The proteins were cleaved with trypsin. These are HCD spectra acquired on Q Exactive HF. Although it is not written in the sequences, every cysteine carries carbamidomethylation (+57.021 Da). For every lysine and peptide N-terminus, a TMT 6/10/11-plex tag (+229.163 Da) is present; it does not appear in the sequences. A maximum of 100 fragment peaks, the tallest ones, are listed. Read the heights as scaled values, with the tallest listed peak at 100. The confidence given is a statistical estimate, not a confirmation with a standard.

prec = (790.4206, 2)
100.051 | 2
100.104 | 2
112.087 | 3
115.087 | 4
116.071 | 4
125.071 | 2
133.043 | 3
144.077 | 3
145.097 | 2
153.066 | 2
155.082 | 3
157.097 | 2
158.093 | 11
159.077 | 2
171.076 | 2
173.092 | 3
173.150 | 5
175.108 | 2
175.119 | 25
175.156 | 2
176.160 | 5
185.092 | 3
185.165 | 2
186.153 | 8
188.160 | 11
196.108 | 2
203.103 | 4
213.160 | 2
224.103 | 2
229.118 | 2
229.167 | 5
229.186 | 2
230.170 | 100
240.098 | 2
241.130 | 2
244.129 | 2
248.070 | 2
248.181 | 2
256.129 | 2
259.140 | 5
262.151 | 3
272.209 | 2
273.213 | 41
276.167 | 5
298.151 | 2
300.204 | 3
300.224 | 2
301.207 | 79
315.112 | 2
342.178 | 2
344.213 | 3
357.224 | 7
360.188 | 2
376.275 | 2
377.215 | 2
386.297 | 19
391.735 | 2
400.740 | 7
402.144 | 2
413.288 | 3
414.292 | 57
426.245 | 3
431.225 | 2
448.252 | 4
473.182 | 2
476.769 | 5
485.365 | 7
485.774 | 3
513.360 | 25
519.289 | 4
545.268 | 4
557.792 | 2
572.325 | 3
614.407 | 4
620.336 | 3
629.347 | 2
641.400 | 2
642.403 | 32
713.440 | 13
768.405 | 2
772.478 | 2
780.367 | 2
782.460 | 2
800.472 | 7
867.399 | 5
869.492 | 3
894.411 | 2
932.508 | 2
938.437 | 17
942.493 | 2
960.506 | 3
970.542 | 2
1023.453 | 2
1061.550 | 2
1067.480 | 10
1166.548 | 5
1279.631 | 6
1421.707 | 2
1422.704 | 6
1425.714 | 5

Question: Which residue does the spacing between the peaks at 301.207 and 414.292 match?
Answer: The gap is 113.085, which matches leucine or isoleucine (L/I), residue mass 113.084.

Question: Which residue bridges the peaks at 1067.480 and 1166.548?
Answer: Between the peaks lies a gap of 99.068, matching valine (V), for which the residue mass is 99.068.

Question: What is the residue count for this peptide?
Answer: 13 residues long.

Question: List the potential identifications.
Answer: ALVEASCTAATTR (confidence 0.99)

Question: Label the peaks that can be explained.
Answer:
y1: 175.119
y2: 276.167
y3: 377.215
y4: 448.252
y5: 519.289
y6: 620.336
y7: 780.367
y8: 867.399
y9: 938.437
y10: 1067.480
y11: 1166.548
y12: 1279.631
b1: 301.207
b2: 414.292
b3: 513.360
b4: 642.403
b5: 713.440
b6: 800.472
b7: 960.506
b8: 1061.550
y1-NH3: 158.093
y2-NH3: 259.140
y3-NH3: 360.188
y4-NH3: 431.225
b6-H2O: 782.460
b7-H2O: 942.493
a1: 273.213
a2: 386.297
a3: 485.365
a4: 614.407
a6: 772.478
a7: 932.508
internal-TA-CO: 145.097
internal-TA-H2O: 155.082
internal-AS: 159.077
internal-TA: 173.092
internal-TT-CO: 175.108
internal-TT-H2O: 185.092
internal-LV-CO: 185.165
internal-TT: 203.103
internal-LV: 213.160
internal-VE: 229.118
internal-TAA: 244.129
internal-SC: 248.070
imm R-NH3: 112.087
imm C(cam): 133.043
whole tag: 230.170